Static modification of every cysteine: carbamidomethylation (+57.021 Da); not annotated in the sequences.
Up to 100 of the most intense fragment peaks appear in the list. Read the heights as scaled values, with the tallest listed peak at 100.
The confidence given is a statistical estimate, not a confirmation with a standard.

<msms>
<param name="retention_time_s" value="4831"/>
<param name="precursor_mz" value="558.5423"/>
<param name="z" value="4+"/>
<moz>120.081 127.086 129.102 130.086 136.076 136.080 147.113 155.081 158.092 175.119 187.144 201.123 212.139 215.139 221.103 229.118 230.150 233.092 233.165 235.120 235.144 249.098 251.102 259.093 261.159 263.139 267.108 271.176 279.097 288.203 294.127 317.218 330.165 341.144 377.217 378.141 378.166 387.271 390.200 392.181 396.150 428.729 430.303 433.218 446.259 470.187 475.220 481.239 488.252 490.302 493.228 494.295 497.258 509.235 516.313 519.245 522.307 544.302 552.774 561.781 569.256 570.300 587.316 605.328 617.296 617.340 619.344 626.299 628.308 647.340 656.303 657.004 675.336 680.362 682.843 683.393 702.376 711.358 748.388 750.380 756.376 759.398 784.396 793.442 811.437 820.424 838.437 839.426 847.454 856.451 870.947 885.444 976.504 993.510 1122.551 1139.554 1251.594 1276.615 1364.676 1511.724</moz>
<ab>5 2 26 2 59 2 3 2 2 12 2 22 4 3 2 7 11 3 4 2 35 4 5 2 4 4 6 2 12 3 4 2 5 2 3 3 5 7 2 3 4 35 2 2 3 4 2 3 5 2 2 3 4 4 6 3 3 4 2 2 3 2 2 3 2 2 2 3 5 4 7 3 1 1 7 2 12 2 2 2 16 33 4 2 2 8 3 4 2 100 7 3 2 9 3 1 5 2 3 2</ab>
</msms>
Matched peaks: y1 +R at 175.119; y2 +L at 288.203; y3 +V at 387.271; y4 +E at 516.313; y6 +GE at 702.376; y7 +G at 759.398; y8 +P at 856.451; y8(2+) at 428.729; y9 +H at 993.510; y9(2+) at 497.258; y10 +E at 1122.551; y10(2+) at 561.781; y11 +E at 1251.594; y11(2+) at 626.299; y12 +L at 1364.676; y12(2+) at 682.843; y13(2+) +F at 756.376; y14(2+) +K at 820.424; y15(2+) +T at 870.947; y17(3+) +DL at 657.004; y18(3+) +Y at 711.358; b2 +VY at 263.139; b3 +D at 378.166; y1-NH3 at 158.092; y2-NH3 at 271.176; y8-H2O at 838.437; y8-NH3 at 839.426; y9-H2O(2+) at 488.252; y10-H2O(2+) at 552.774; y11-H2O(2+) at 617.296; a2 at 235.144; internal PG-CO at 127.086; internal PG at 155.081; internal LT-CO at 187.144; internal DL-CO at 201.123; internal TK-H2O at 212.139; internal LT at 215.139; internal DL at 229.118; internal TK at 230.150; internal FL-CO at 233.165; internal HP at 235.120; internal EH-H2O at 249.098; internal YD-CO at 251.102; internal EE at 259.093; internal FL at 261.159; internal EH at 267.108; internal YD at 279.097; internal DLT at 330.165; internal PGGE at 341.144; internal TKF at 377.217; internal EEH-H2O at 378.141; internal FLE at 390.200; internal YDL at 392.181; internal EEH at 396.150; internal PGGEE at 470.187; internal LTKF at 490.302; internal YDLT at 493.228; internal LEEH at 509.235; internal FLEE at 519.245; internal PGGEEV at 569.256; imm F at 120.081; imm Y at 136.076
Proposed peptide: VYDLTKFLEEHPGGEEVLR
Estimated confidence: secure
Other contenders: nothing close
Modified residues: none | Elemental formula: C101H155N25O32 | Monoisotopic mass: 2230.1270 Da | Mass error: +5.9 ppm | Cleavages seen: 17 of 18 | Source protein: Cytochrome b5 (CYB5A, P00167) | Position in protein: 34-52 | Protein's organism: Homo sapiens | Observed mass: 2230.140 Da | Order taken from the database: G14-E15

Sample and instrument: Sample from Homo sapiens. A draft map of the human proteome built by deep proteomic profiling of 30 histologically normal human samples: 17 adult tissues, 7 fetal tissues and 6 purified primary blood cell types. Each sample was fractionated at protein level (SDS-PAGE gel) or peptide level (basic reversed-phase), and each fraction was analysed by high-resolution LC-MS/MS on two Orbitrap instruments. Experimental condition: clinical group: histologically normal; time: fetal; material: liver; extract: basic reversed-phase peptide fractionation; method: basic reversed-phase fractionation, LTQ Orbitrap Elite; fraction: 23. The peptides result from digestion with trypsin. The technique used to fragment the peptides was HCD.